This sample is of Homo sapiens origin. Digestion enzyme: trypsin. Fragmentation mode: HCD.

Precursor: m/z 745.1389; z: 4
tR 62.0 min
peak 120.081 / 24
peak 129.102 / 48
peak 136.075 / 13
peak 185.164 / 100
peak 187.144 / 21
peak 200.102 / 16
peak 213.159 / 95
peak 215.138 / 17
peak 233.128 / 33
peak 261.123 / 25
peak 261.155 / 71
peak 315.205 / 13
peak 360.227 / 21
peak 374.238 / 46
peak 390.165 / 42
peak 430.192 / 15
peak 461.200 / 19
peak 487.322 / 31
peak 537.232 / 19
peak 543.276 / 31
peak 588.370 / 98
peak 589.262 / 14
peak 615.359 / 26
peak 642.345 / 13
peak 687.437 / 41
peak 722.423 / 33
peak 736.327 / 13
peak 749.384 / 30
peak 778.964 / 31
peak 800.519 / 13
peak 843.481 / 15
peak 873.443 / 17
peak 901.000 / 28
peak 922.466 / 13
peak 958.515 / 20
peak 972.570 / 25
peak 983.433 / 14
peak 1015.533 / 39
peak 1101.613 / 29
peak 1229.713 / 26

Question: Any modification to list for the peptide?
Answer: No modification to report.

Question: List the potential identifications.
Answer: VIFPYEAQNDDELTIKEGDIVTLINK
Estimated confidence: 99%

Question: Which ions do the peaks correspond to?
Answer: imm F at 120.081 | y1-H2O at 129.102 | imm Y at 136.075 | a2 at 185.164 | int(LT-CO) at 187.144 | int(AQ) at 200.102 | b2 at 213.159 | int(LT) at 215.138 | int(PY-CO) at 233.128 | int(PY) at 261.123 | y2 at 261.155 | b3 at 360.227 | y3 at 374.238 | int(PYE) at 390.165 | int(KEGD) at 430.192 | int(PYEA) at 461.200 | y4 at 487.322 | int(FPYE) at 537.232 | y5 at 588.370 | int(PYEAQ) at 589.262 | y11^2+ at 615.359 | y6 at 687.437 | y13^2+ at 722.423 | b6 at 749.384 | y14^2+ at 778.964 | y7 at 800.519 | y15^2+ at 843.481 | y23^3+ at 873.443 | y16^2+ at 901.000 | y24^3+ at 922.466 | y17^2+ at 958.515 | y9 at 972.570 | y18^2+ at 1015.533 | y10 at 1101.613 | y11 at 1229.713

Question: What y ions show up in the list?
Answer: y2, y3, y4, y5, y6, y7, y9, y10, y11, y13, y14, y15, y16, y17, y18, y23 and y24.